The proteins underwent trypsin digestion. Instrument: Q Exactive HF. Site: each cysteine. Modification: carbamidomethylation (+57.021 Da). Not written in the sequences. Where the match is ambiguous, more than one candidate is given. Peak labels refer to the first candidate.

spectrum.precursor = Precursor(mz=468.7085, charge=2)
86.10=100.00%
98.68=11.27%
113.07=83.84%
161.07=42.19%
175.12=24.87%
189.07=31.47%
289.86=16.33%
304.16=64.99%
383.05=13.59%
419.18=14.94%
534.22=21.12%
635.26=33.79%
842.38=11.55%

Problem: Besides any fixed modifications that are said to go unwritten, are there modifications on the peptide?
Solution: No, nothing to report.

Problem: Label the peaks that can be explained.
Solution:
- 175.12: y1
- 304.16: y2
- 419.18: y3
- 534.22: y4
- 635.26: y5
- 189.07: b2
- 161.07: a2
- 86.10: imm L/I

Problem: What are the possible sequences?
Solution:
1. GMITDDER (99%)

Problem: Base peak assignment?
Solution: m/z 86.10 represents imm L/I, namely the immonium ion of leucine or isoleucine.

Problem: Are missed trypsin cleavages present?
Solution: The peptide contains none.